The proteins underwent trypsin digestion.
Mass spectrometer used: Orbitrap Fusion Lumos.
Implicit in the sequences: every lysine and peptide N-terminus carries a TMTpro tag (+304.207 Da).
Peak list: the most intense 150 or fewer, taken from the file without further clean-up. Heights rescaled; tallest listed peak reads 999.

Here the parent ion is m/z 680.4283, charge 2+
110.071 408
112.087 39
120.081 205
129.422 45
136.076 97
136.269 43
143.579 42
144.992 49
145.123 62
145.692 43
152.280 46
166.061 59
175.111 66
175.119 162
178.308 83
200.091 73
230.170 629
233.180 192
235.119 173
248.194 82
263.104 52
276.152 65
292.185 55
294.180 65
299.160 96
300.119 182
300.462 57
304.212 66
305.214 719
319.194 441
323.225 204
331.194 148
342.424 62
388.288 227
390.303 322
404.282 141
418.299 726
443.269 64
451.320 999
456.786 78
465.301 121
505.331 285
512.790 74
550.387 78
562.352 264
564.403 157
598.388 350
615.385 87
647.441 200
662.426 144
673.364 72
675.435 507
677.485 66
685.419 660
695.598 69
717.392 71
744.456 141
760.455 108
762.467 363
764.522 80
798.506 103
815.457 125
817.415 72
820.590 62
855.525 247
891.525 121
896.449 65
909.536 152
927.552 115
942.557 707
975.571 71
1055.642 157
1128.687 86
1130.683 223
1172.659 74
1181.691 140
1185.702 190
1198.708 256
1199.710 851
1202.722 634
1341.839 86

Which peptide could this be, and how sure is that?
LSGLSFK [99%]

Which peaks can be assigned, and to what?
y1+ = 451.320, b1+ = 418.299, whole tag = 305.214, y6+ = 942.557, y3+ = 685.419, b4+ = 675.435, b5+ = 762.467, y2+ = 598.388, a1+ = 390.303, b2+ = 505.331, b3+ = 562.352, y5+ = 855.525, imm. F = 120.081, a4+ = 647.441, b6+ = 909.536, b5-H2O+ = 744.456, b6-H2O+ = 891.525, y4+ = 798.506